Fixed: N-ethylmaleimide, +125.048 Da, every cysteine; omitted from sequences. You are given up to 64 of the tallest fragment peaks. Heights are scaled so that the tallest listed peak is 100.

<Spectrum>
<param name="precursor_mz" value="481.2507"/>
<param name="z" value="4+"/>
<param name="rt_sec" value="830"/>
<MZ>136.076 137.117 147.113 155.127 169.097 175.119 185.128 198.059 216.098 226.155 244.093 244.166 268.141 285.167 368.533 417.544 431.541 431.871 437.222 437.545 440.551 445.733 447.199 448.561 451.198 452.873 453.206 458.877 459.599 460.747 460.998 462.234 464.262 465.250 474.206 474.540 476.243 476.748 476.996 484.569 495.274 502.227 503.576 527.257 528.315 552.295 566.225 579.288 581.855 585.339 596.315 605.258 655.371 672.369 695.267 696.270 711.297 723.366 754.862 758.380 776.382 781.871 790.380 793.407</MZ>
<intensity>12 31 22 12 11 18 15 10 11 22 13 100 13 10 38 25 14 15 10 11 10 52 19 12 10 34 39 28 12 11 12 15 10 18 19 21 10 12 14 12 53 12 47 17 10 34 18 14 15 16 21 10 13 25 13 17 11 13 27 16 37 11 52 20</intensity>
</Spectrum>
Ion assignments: y1 (147.113), y2-H2O (226.155), y2 (244.166), b9^3+ (368.533), b10^3+ (417.544), parent-CH4SO^4+ (465.250), parent-H2O^4+ (476.748), parent-NH3^4+ (476.996), b13^3+ (484.569), b8^2+ (495.274), b14^3+ (503.576), b15^3+ (527.257), y6 (528.315), b9^2+ (552.295), y7 (585.339), y8 (672.369), b14^2+ (754.862), b15-NH3^2+ (781.871), b15^2+ (790.380)
Best match: SRLNRPQHNM[Oxidation]SGGGAVPK (confidence 99%)
Mods: oxidation on M10 | Matched intensity: 43% | From protein: AT10158p (mri, Q0E8K5) | Location: 51-68 | Precursor neutral mass: 1920.974 Da
Probable second peptide in the scan: QRPVDM[Oxidation]EDM[Oxidation]ER, 3+, precursor 479.88. Ions: y1 (175.119), b2 (285.167), y3 (451.198), y4 (566.225), b5 (596.315), y5 (695.267)

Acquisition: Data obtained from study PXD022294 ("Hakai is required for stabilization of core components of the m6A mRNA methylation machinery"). The sample under study is from Drosophila melanogaster. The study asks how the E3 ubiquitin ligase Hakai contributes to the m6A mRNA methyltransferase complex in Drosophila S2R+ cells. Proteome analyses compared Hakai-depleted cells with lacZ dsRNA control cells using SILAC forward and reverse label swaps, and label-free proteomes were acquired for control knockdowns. Conditions of this sample: strain: S2R+; material: cells; silac mix: Hakai knockdown (heavy) vs lacZ control knockdown (light), forward. The proteins were cleaved with trypsin. The peptide ions were fragmented by HCD; the mass spectrometer was Q Exactive Plus.